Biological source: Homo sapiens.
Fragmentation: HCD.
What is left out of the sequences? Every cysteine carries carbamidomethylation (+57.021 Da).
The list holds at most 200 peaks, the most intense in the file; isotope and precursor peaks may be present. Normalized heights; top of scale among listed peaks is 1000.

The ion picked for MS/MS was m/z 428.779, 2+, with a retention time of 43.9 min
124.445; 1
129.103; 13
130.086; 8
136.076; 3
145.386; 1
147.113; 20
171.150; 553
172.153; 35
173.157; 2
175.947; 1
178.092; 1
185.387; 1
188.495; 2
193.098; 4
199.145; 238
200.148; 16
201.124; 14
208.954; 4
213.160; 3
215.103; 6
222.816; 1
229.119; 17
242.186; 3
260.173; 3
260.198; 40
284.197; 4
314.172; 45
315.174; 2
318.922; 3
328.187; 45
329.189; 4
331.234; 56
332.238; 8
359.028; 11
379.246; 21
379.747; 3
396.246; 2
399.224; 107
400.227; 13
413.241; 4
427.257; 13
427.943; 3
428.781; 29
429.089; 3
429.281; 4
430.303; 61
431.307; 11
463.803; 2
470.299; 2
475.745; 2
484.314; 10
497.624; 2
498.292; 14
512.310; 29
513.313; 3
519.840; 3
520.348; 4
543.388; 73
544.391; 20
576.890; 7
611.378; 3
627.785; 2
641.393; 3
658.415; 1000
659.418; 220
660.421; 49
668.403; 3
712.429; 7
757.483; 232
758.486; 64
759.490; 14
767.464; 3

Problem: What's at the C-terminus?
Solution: Lysine, written K.

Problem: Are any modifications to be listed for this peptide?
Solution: No.

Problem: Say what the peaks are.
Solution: y1-H2O (129.103) | y1-NH3 (130.086) | y1 (147.113) | a2 (171.150) | a2 isotope (172.153) | a2 2nd isotope (173.157) | b2 (199.145) | b2 isotope (200.148) | int(DI-CO) (201.124) | int(IV) (213.160) | int(VD) (215.103) | int(DI) (229.119) | y2-H2O (242.186) | y2 (260.198) | int(IVA) (284.197) | b3 (314.172) | b3 isotope (315.174) | int(VDI) (328.187) | int(VDI) isotope (329.189) | y3 (331.234) | y3 isotope (332.238) | y7++ (379.246) | y7++ isotope (379.747) | int(DIVA) (399.224) | int(DIVA) isotope (400.227) | int(VDIV) (427.257) | precursor++ (428.781) | precursor++ isotope (429.281) | y5 (543.388) | y5 isotope (544.391) | y6-NH3 (641.393) | y6 (658.415) | y6 isotope (659.418) | y6 2nd isotope (660.421) | y7 (757.483) | y7 isotope (758.486) | y7 2nd isotope (759.490)

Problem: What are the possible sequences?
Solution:
#1 VVDIVALK, probability 0.99

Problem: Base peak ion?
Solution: m/z 658.415 is identified as y6, representing the last 6 residues (DIVALK), charge 1+.

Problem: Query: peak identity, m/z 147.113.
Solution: The ion y1 accounts for m/z 147.113: the last residue (K), charge 1+.